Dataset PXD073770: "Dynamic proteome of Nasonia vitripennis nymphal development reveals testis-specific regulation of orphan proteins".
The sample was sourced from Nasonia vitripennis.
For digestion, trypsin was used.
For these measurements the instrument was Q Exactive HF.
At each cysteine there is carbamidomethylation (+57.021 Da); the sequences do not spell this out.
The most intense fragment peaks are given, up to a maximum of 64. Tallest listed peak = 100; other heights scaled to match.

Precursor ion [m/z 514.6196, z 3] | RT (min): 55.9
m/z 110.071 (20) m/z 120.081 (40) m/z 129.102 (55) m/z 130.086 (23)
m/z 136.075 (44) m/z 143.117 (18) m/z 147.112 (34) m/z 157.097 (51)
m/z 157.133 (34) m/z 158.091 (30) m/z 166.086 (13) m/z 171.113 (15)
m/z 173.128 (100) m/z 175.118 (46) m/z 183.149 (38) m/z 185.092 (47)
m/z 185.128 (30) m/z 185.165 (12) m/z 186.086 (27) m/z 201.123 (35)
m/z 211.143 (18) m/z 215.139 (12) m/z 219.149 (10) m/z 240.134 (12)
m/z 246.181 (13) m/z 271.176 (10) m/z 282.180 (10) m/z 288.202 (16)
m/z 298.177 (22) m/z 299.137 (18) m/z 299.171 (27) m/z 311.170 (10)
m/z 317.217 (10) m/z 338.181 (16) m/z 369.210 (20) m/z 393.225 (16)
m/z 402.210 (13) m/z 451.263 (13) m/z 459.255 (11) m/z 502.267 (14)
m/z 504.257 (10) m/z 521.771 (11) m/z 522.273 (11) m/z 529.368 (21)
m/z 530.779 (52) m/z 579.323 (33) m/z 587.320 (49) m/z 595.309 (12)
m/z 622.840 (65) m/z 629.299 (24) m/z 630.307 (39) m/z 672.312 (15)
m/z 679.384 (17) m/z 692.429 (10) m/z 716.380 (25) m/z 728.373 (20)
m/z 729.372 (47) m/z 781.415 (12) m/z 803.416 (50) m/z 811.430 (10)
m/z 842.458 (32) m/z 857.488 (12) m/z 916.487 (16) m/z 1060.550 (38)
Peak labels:
  173.128 int(SL-CO)
  622.840 y11++
  530.779 y9++
  157.097 a2
  803.416 y6
  587.320 y10++
  185.092 b2
  175.118 y1
  136.075 imm(Y)
  183.149 int(PI-CO)
  1060.550 y9
  201.123 int(SL)
  157.133 int(IA-CO)
  579.323 y4
  185.128 int(IA)
  158.091 y1-NH3
  716.380 y5
  298.177 b3
  110.071 imm(H)
  369.210 b4
  211.143 int(PI)
  143.117 int(LG-CO)
  679.384 y12++
  338.181 y2
  171.113 int(LG)
  502.267 y8++
  402.210 y6++
  451.263 y3
  522.273 y9-H2O++ M+1
  521.771 y9-H2O++
  282.180 int(PIA)
Candidate: SPIALGSLSHQIYR
Assignment confidence: 99%
Mods: none
Elemental formula: C69H112N20O20
Theoretical neutral mass: 1540.8362 Da
Precursor mass error: +0.5 ppm
Backbone bonds with an ion: 11 of 13
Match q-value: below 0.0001
Precursor neutral mass: 1540.837 Da